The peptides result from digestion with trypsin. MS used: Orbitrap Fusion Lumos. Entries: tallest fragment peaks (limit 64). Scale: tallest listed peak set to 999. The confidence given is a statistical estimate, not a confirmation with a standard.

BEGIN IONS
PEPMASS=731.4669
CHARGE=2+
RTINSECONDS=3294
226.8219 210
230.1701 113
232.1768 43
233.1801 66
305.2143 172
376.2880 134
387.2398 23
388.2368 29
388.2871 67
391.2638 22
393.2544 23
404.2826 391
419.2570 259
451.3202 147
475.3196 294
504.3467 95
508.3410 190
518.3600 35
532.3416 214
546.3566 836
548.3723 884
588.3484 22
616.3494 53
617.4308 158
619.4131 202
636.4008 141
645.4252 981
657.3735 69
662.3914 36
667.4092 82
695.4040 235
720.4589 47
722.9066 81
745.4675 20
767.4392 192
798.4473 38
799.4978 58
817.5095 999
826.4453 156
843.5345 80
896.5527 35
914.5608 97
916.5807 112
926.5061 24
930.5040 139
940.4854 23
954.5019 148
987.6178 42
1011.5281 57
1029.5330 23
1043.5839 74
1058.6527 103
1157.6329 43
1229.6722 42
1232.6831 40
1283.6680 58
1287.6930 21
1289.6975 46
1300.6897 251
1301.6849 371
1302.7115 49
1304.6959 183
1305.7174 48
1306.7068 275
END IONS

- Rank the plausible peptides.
  * (+304.21)-VAAVPTAPK(+304.21) [firm]

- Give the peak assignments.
  y5+ = 817.5095, b4+ = 645.4252, y2+ = 548.3723, b3+ = 546.3566, b1+ = 404.2826, b2+ = 475.3196, y3+ = 619.4131, tag ion = 305.2143, a4+ = 617.4308, y1+ = 451.3202, a1+ = 376.2880, y6+ = 916.5807, y8+ = 1058.6527, b7+ = 914.5608, y5-H2O+ = 799.4978, y4+ = 720.4589, y7+ = 987.6178, b7-H2O+ = 896.5527, a3+ = 518.3600
Probably co-isolated: (+304.21)-NLYMQGK(+304.21) (2+, m/z 731.42): y2+ = 508.3410, b2+ = 532.3416, y3+ = 636.4008, b3+ = 695.4040, y4+ = 767.4392, b4+ = 826.4453, y5+ = 930.5040, b5+ = 954.5019, b6+ = 1011.5281, y6+ = 1043.5839